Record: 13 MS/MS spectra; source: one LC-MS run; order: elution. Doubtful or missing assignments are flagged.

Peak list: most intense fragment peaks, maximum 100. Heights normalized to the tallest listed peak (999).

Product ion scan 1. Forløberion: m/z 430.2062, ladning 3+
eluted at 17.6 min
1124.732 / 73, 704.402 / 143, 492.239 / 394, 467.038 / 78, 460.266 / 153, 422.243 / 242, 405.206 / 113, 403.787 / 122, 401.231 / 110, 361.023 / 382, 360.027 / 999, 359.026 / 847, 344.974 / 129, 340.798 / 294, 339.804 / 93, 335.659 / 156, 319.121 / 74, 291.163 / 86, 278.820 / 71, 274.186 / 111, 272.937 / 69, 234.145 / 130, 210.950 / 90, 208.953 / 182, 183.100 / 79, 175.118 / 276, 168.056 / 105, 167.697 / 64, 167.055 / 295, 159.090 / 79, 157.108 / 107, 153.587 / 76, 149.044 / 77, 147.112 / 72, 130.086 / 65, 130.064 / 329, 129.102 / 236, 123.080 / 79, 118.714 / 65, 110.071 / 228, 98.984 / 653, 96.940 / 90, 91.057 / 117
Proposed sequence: LTHC(+57.02)WVSGGGSK
Estimated confidence: highly likely
Close rivals: nothing close
Mass error: -4.8 ppm | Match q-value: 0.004 | Source protein: GspL periplasmic domain-containing protein (NITMOv2_2113, A0A0K2GC50) | Residues: 277-288 | Protein's organism: Nitrospira moscoviensis
Peak labels: 110.071 = immonium H | 129.102 = y1-H2O | 130.086 = y1-NH3 | 147.112 = y1 | 159.090 = immonium W | 234.145 = y2 | 291.163 = y3 | 405.206 = y5 | 492.239 = y6

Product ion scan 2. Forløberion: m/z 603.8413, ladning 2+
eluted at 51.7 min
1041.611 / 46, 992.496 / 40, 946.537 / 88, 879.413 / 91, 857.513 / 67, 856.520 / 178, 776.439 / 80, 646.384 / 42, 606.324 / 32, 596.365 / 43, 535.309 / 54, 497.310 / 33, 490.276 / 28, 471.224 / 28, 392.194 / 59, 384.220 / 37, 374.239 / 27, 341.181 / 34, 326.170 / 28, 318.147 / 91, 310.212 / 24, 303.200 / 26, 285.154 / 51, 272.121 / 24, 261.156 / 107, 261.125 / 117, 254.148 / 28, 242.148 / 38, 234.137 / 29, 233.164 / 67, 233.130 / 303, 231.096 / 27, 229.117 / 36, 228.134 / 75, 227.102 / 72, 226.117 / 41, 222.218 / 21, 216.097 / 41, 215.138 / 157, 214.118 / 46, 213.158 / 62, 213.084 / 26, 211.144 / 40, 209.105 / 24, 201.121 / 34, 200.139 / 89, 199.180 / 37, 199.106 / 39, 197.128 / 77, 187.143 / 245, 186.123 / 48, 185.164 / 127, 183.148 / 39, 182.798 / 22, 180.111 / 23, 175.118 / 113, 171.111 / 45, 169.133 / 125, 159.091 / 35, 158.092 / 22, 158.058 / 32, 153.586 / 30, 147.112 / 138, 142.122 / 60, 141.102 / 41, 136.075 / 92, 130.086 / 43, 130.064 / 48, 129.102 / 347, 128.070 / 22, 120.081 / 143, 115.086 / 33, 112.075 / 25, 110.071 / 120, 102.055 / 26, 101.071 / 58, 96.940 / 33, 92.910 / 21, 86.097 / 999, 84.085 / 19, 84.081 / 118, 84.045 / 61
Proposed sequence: M(+15.99)IGLSTTIAGVK
Estimated confidence: almost certain
Close rivals: nothing close
Mass error: -0.8 ppm | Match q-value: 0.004 | Source protein: Dihydroorotate dehydrogenase (pyrD, A0A0K2G972) | Residues: 1-12 | Protein's organism: Nitrospira moscoviensis
Peak labels: 84.081 = immonium K-NH3 | 86.097 = immonium L/I | 129.102 = y1-H2O | 130.086 = y1-NH3 | 147.112 = y1 | 197.128 = b2-CH4SO | 228.134 = internal AGV | 233.130 = a2 | 242.148 = internal IAG | 254.148 = b3-CH4SO | 261.125 = b2 | 303.200 = y3 | 318.147 = b3 | 374.239 = y4 | 776.439 = y8 | 946.537 = y10 | 1041.611 = y11-H2O

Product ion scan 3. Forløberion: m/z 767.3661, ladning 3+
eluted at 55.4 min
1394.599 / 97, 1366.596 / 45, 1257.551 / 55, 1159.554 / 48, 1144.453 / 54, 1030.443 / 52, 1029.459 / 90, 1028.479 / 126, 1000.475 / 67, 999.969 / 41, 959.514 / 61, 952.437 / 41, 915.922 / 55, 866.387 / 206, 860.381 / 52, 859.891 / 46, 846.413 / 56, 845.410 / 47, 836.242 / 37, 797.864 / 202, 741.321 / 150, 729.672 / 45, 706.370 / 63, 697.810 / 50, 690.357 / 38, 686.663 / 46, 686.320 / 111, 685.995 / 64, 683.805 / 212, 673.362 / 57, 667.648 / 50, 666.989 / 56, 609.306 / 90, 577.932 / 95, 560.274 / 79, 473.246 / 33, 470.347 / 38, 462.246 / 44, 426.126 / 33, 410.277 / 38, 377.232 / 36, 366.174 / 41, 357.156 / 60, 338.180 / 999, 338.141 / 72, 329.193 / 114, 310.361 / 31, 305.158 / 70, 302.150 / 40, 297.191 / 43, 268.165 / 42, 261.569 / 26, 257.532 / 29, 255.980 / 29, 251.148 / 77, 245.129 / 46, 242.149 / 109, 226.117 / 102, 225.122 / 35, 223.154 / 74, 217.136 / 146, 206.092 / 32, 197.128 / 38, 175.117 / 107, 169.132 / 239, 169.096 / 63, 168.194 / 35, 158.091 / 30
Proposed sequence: LMGPAVHIDVSGPC(+57.02)AADRDYR
Estimated confidence: almost certain
Close rivals: nothing close
Mass error: -3.2 ppm | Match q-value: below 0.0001 | Source protein: Putative cyclase (NITMOv2_2228, A0A0K2GCQ4) | Residues: 113-133 | Protein's organism: Nitrospira moscoviensis
Peak labels: 158.091 = y1-NH3 | 169.096 = internal PA | 175.117 = y1 | 217.136 = a2 | 223.154 = internal HI-CO | 226.117 = internal GPA | 245.129 = b2 | 251.148 = internal HI | 268.165 = internal PAV | 302.150 = b3 | 305.158 = y4^2 | 338.180 = y2 | 357.156 = internal MGPA | 366.174 = internal HID | 609.306 = y4 | 683.805 = y12^2 | 706.370 = b7 | 729.672 = y20^3 | 741.321 = y13^2 | 797.864 = y14^2 | 866.387 = y15^2 | 915.922 = y16^2 | 999.969 = y18^2 | 1000.475 = y18^2 13C | 1028.479 = y19^2 | 1366.596 = y12

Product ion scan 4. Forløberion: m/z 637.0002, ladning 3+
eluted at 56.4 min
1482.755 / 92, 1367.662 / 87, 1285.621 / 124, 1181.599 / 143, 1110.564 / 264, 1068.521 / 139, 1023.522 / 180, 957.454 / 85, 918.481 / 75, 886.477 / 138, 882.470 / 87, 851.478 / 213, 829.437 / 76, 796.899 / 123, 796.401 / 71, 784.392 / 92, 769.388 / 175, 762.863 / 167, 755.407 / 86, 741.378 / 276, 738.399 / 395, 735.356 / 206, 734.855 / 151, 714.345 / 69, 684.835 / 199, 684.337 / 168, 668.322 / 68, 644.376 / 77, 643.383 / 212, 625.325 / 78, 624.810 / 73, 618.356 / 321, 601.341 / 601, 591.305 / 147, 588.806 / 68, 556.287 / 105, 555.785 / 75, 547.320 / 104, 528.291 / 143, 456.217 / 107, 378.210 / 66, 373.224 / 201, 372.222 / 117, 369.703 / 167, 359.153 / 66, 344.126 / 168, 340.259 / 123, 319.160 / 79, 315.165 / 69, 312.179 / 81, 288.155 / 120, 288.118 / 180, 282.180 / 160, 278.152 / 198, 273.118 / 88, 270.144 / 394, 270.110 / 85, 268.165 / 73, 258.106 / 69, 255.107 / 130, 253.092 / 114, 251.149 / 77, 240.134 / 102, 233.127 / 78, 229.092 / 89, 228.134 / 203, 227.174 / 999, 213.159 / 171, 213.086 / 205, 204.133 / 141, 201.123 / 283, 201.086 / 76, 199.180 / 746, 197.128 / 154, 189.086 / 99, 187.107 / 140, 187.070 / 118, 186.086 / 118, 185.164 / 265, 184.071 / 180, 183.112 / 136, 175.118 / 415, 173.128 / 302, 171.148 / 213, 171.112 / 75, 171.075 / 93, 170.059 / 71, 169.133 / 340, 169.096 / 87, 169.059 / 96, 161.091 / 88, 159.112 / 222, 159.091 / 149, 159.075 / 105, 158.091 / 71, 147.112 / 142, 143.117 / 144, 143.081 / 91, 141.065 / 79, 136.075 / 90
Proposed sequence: LSVQPVAEKEWNHIMK
Estimated confidence: highly likely
Close rivals: nothing close
Mass error: -7.3 ppm | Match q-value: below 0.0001 | Source protein: EVE domain-containing protein (NITMOv2_4415, A0A0K2GIL6) | Residues: 145-160 | Protein's organism: Nitrospira moscoviensis
Peak labels: 147.112 = y1 | 159.091 = immonium W | 173.128 = a2 | 183.112 = b2-H2O | 201.123 = b2 | 278.152 = y2 | 282.180 = b3-H2O | 373.224 = y3-H2O | 528.291 = y4 | 625.325 = b11-H2O^2 | 684.337 = y11-NH3^2 | 684.835 = y11-NH3^2 13C | 741.378 = y12^2 | 796.401 = y13-H2O^2 | 796.899 = y13-NH3^2 | 957.454 = y7 | 1068.521 = y8-NH3 | 1285.621 = y10 | 1367.662 = y11-NH3
Probably co-isolated: ILIVTGEASGDLHGANLAR/3 at m/z 636.35, with 175.118 = y1 | 227.174 = b2 | 340.259 = b3 | 601.341 = y6 | 738.399 = y7 | 851.478 = y8 | 1023.522 = y10 | 1110.564 = y11 | 1181.599 = y12

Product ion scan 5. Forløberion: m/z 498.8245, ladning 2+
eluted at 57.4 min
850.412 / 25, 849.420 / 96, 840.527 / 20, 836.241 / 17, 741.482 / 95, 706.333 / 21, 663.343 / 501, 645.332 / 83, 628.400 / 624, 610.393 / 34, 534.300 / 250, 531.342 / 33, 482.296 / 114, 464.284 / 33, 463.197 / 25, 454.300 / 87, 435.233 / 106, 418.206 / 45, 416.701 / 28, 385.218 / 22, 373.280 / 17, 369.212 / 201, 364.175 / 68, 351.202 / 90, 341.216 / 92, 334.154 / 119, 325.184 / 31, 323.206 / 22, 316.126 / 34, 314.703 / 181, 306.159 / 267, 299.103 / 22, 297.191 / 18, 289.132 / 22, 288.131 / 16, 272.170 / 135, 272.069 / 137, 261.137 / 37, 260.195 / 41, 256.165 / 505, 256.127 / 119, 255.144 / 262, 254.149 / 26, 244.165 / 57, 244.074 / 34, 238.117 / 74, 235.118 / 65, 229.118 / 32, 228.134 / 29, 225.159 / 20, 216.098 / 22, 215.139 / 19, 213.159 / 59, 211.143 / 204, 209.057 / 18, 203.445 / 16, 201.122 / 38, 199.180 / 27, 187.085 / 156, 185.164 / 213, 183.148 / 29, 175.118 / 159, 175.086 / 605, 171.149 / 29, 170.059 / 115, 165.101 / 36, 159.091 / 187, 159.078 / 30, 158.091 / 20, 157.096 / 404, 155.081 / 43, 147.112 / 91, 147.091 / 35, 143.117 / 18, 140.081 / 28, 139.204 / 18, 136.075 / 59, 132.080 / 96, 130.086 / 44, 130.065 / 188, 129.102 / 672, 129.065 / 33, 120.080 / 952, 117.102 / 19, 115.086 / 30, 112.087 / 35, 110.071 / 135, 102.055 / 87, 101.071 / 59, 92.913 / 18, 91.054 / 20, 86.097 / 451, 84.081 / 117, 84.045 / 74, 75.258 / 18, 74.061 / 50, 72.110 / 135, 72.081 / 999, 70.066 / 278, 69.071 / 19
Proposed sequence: GVVIPGTLLK
Estimated confidence: almost certain
Close rivals: nothing close
Mass error: -3.5 ppm | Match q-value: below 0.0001 | Source protein: Cytochrome c-552/4 domain-containing protein (NITMOv2_3615, A0A0K2GHB7) | Residues: 270-279 | Protein's organism: Nitrospira moscoviensis
Peak labels: 70.066 = immonium P | 72.081 = immonium V | 74.061 = immonium T | 84.081 = immonium K-NH3 | 86.097 = immonium L/I | 129.102 = a2 | 130.086 = y1-NH3 | 147.112 = y1 | 157.096 = b2 | 238.117 = internal PGT-H2O | 256.127 = internal PGT | 256.165 = b3 | 260.195 = y2 | 314.703 = y6^2 | 369.212 = internal IPGT | 373.280 = y3 | 482.296 = internal PGTLL | 531.342 = y5 | 610.393 = y6-H2O | 628.400 = y6 | 741.482 = y7
Probably co-isolated: FWEVYPR/2 at m/z 498.75, with 175.118 = y1 | 272.170 = y2 | 334.154 = b2 | 435.233 = y3 | 463.197 = b3 | 534.300 = y4 | 663.343 = y5 | 849.420 = y6

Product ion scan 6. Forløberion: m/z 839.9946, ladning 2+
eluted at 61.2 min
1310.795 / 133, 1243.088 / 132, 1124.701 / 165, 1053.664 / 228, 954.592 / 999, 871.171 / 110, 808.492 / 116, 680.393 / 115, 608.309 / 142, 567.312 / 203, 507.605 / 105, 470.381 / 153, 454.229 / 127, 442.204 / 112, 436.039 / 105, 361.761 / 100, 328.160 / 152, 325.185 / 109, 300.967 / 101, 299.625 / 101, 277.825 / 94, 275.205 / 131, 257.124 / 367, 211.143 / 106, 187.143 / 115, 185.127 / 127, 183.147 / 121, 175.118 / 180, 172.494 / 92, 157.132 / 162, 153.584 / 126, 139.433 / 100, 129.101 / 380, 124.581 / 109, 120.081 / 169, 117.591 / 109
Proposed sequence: ALGGAGQAVPIENLLKK
Estimated confidence: highly likely
Close rivals: nothing close
Mass error: -1.8 ppm | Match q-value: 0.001 | Source protein: Iron-sulfur cluster carrier protein (mrp, A0A0K2GD16) | Residues: 266-282 | Protein's organism: Nitrospira moscoviensis
Peak labels: 129.101 = y1-H2O | 157.132 = a2 | 185.127 = b2 | 257.124 = internal AGQ | 275.205 = y2 | 328.160 = internal AGQA | 454.229 = internal PIEN | 567.312 = internal PIENL | 608.309 = b8-H2O | 680.393 = internal PIENLL | 954.592 = y8 | 1053.664 = y9 | 1124.701 = y10

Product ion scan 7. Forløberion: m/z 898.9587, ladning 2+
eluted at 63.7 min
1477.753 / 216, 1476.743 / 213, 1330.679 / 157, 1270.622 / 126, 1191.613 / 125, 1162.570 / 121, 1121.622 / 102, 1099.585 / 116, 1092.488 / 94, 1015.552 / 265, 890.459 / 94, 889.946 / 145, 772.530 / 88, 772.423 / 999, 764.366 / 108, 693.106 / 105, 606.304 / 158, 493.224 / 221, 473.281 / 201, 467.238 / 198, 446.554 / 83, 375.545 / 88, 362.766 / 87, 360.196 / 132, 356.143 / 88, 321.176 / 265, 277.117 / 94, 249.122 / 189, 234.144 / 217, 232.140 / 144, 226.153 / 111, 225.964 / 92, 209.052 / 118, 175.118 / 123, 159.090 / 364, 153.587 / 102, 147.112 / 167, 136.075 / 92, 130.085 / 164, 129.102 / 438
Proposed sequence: YFRPAEVQSLLGDSSK
Estimated confidence: highly likely
Close rivals: nothing close
Mass error: -4.2 ppm | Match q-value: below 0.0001 | Source protein: GDP-mannose 4,6-dehydratase (gmd, A0A0K2GG40) | Residues: 302-317 | Protein's organism: Nitrospira moscoviensis
Peak labels: 129.102 = y1-H2O | 130.085 = y1-NH3 | 136.075 = immonium Y | 147.112 = y1 | 234.144 = y2 | 321.176 = y3 | 467.238 = b3 | 493.224 = y5 | 606.304 = y6 | 764.366 = b6 | 889.946 = parent-H2O^2 | 1191.613 = b10 | 1330.679 = y13 | 1476.743 = b13 | 1477.753 = b13 13C

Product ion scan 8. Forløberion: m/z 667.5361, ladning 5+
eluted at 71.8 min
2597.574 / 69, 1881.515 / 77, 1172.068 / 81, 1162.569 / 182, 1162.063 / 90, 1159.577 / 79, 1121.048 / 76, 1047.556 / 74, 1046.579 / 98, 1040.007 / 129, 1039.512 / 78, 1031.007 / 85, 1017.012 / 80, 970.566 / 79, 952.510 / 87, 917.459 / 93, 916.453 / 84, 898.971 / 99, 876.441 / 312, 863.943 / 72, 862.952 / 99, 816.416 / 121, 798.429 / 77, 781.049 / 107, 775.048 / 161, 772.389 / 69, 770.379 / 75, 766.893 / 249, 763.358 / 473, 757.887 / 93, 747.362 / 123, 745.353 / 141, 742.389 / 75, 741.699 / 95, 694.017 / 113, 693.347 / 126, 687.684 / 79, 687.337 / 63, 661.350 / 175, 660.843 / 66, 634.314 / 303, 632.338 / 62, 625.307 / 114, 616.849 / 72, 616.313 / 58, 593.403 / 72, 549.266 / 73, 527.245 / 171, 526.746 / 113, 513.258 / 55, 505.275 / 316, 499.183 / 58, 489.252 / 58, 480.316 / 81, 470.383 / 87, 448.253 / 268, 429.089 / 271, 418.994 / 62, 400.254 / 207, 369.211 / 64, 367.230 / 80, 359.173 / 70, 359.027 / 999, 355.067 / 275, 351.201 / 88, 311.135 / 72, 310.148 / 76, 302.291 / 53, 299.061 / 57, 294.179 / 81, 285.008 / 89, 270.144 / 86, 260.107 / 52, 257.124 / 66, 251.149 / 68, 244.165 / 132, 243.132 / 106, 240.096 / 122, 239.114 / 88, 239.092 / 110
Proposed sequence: QQAPEHLEHLTVQRPWGSYTVLEEGPGFK
Estimated confidence: highly likely
Close rivals: nothing close
Mass error: -4.1 ppm | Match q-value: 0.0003 | Source protein: mannose-1-phosphate guanylyltransferase (cpsB, A0A0K2GG84) | Residues: 403-431 | Protein's organism: Nitrospira moscoviensis
Peak labels: 239.114 = b2-H2O | 240.096 = b2-NH3 | 257.124 = b2 | 294.179 = y2 | 310.148 = b3-H2O | 311.135 = b3-NH3 | 351.201 = y3 | 448.253 = y4 | 505.275 = y5 | 526.746 = b9-H2O^2 | 616.313 = y27^5 | 634.314 = y6 | 745.353 = y7-H2O | 763.358 = y7 | 876.441 = y8 | 1017.012 = y18-NH3^2 | 1039.512 = b18-NH3^2 | 1040.007 = b18-NH3^2 13C | 1121.048 = b19-NH3^2

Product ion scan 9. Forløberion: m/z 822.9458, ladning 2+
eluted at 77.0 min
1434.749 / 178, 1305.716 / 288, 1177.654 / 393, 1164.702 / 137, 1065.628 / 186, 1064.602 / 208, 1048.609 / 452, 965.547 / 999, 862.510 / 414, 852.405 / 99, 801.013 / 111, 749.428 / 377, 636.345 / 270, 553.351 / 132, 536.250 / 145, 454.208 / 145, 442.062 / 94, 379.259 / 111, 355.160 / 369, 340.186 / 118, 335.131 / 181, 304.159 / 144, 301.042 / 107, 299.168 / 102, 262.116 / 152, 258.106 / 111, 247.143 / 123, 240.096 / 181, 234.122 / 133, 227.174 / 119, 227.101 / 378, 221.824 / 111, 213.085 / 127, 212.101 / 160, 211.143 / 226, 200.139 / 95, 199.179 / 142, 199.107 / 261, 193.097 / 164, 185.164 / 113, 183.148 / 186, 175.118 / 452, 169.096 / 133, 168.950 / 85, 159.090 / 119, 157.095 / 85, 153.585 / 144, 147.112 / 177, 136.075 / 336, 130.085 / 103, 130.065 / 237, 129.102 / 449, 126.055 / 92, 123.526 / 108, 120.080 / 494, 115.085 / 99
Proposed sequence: LPEQESVLLFQSVR
Estimated confidence: almost certain
Close rivals: nothing close
Mass error: -6.8 ppm | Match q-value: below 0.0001 | Source protein: Putative Histidine kinase family (NITMOv2_2701, A0A0K2GER9) | Residues: 396-409 | Protein's organism: Nitrospira moscoviensis
Peak labels: 120.080 = immonium F | 175.118 = y1 | 183.148 = a2 | 211.143 = b2 | 340.186 = b3 | 355.160 = internal PEQ | 636.345 = y5 | 749.428 = y6 | 862.510 = y7 | 1048.609 = y9 | 1177.654 = y10 | 1305.716 = y11 | 1434.749 = y12

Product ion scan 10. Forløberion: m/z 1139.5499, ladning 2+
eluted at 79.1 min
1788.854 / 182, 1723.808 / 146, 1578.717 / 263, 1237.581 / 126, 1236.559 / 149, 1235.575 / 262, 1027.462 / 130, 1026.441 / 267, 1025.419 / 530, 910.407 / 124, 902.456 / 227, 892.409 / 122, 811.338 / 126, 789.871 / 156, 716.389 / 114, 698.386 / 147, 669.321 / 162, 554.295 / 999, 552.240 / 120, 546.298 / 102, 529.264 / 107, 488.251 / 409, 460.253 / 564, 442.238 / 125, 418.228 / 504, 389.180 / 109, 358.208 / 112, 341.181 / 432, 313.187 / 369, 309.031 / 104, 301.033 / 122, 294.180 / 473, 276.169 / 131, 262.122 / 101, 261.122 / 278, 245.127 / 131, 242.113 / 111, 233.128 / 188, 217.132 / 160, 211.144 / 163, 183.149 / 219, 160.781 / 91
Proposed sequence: FNEELANAGVM(+15.99)LAGEGLQPSSK
Estimated confidence: about even
Close rivals: nothing close
Peak labels: 262.122 = b2 | 418.228 = y4 | 529.264 = y5-NH3 | 546.298 = y5 | 698.386 = y7-H2O | 716.389 = y7 | 902.456 = y9

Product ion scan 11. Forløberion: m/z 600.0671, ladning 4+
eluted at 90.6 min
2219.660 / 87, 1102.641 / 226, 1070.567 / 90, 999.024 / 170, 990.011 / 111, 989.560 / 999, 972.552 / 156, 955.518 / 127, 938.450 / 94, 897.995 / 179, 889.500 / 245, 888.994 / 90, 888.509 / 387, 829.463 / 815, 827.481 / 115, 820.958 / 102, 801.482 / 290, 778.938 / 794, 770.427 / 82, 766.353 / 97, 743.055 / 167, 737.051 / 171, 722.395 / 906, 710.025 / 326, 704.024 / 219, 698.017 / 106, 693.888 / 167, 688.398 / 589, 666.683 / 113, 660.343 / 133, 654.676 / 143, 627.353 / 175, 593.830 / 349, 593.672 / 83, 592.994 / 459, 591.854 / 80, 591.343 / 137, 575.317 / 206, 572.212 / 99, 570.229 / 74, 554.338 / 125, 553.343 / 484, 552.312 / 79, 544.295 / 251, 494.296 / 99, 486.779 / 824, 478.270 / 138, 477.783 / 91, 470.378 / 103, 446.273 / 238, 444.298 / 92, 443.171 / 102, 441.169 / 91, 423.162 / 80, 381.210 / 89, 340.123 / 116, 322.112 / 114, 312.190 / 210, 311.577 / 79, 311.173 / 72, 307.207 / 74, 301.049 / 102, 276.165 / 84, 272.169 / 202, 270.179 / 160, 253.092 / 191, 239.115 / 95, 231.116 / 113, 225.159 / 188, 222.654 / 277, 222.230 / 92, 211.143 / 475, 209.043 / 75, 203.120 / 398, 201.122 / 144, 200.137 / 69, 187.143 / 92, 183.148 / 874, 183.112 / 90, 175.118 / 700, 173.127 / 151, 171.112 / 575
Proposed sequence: GIVMSDHTLGSIVDQSIAELRR
Estimated confidence: almost certain
Close rivals: nothing close
Mass error: -3.7 ppm | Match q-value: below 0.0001 | Source protein: Putative helicase (NITMOv2_3787, A0A0K2GGT4) | Residues: 254-275 | Protein's organism: Nitrospira moscoviensis
Peak labels: 171.112 = b2 | 173.127 = internal SI-CO | 175.118 = y1 | 183.112 = internal SI-H2O | 201.122 = internal SI | 203.120 = internal VM-CO | 222.654 = y3^2 | 231.116 = internal VM | 239.115 = internal HT | 253.092 = internal DH | 270.179 = b3 | 322.112 = internal SDH-H2O | 340.123 = internal SDH | 441.169 = internal SDHT | 444.298 = y3 | 477.783 = y8-H2O^2 | 478.270 = y8-NH3^2 | 486.779 = y8^2 | 544.295 = y9^2 | 593.830 = y10^2 | 627.353 = y5-NH3 | 693.888 = y12^2 | 710.025 = y19^3 | 722.395 = y13^2 | 743.055 = y20^3 | 770.427 = y14-NH3^2 | 778.938 = y14^2 | 820.958 = y15-NH3^2 | 827.481 = y7-NH3 | 829.463 = y15^2 | 888.994 = y16-H2O^2 | 897.995 = y16^2 | 955.518 = y17^2 | 972.552 = y8 | 990.011 = y18-H2O^2 | 999.024 = y18^2 | 1070.567 = y9-NH3

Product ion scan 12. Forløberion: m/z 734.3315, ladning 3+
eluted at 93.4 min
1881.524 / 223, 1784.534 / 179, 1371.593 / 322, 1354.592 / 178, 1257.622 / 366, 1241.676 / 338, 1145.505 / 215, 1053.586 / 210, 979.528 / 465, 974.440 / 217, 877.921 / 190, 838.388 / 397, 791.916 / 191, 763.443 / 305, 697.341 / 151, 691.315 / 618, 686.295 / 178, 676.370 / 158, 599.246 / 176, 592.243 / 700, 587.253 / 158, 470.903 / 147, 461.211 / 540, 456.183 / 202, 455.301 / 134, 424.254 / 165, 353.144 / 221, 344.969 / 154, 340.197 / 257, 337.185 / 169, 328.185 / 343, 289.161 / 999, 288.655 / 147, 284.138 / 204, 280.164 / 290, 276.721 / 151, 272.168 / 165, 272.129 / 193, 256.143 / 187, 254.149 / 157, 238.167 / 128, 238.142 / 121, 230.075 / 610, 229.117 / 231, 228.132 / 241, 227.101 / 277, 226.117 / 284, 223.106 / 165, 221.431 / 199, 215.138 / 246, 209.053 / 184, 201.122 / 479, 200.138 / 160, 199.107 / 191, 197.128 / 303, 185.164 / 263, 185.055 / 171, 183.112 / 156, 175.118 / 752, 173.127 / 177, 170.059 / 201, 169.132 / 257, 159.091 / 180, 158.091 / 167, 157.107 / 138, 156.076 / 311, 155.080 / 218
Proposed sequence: DNFGPVTVPEGSYFVMGDNR
Estimated confidence: highly likely
Close rivals: nothing close
Mass error: -7.6 ppm | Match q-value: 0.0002 | Source protein: Signal peptidase I (lepB, A0A0K2GFH6) | Residues: 186-205 | Protein's organism: Nitrospira moscoviensis
Peak labels: 157.107 = y1-H2O | 158.091 = y1-NH3 | 175.118 = y1 | 230.075 = b2 | 254.149 = internal GPV | 289.161 = y2 | 461.211 = y4 | 592.243 = y5 | 686.295 = y12^2 | 691.315 = y6 | 838.388 = y7 | 1145.505 = y10 | 1354.592 = y12-NH3 | 1371.593 = y12

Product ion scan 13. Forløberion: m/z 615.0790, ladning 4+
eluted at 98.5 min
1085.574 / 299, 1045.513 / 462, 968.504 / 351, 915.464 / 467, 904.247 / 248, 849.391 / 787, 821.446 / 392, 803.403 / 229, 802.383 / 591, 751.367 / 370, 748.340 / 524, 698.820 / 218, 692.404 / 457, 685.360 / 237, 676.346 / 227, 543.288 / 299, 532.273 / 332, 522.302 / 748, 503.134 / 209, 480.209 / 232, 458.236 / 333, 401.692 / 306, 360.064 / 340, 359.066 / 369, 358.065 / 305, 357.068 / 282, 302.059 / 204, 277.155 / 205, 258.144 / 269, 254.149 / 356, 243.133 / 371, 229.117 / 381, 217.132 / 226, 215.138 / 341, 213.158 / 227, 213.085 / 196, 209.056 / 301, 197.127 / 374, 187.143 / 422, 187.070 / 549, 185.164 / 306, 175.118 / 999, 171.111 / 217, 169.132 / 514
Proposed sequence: DVHHALEILGLTLPVTSEDLER
Estimated confidence: highly likely
Close rivals: nothing close
Mass error: -1.7 ppm | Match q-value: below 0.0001 | Source protein: HEPN domain-containing protein (NITMOv2_1730, A0A0K2GB27) | Residues: 9-30 | Protein's organism: Nitrospira moscoviensis
Peak labels: 175.118 = y1 | 401.692 = b7^2 | 458.236 = b8^2 | 532.273 = y4 | 543.288 = b10^2 | 748.340 = y6 | 802.383 = b7 | 849.391 = y7 | 915.464 = b8 | 1045.513 = y9 | 1085.574 = b10

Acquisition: organism=Nitrospira moscoviensis. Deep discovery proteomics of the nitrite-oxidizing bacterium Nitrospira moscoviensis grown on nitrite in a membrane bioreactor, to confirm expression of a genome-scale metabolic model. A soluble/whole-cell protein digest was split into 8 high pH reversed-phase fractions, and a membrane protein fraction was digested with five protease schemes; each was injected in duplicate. The digest was prepared with trypsin. MS used: Q Exactive.